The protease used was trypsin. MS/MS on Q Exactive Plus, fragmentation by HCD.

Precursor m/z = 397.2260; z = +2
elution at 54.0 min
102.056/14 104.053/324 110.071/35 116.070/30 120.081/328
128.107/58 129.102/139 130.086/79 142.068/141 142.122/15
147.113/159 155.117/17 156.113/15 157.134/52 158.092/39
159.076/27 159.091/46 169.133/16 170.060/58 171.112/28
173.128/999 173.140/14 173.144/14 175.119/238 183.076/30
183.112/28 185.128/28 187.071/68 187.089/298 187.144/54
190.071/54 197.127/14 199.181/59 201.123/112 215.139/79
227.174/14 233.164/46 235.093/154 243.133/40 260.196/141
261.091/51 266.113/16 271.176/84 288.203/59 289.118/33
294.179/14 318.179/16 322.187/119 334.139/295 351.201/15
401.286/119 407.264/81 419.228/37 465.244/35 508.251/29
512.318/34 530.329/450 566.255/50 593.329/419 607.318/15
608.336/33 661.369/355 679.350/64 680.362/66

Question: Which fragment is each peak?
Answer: 173.13 = a2 | 593.33 = y5 | 120.08 = imm(F) | 334.14 = internal GEF | 147.11 = y1 | 260.20 = y2 | 129.10 = y1-H2O | 201.12 = b2 | 407.26 = y3 | 130.09 = y1-NH3 | 183.11 = b2-H2O | 102.06 = imm(E)

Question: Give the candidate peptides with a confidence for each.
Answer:
  SLGEFIK (fairly high, 95%)

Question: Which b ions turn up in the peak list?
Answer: b2.

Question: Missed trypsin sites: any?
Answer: None.

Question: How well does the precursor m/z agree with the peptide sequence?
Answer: Theory gives m/z 397.2264; the error is then -0.9 ppm.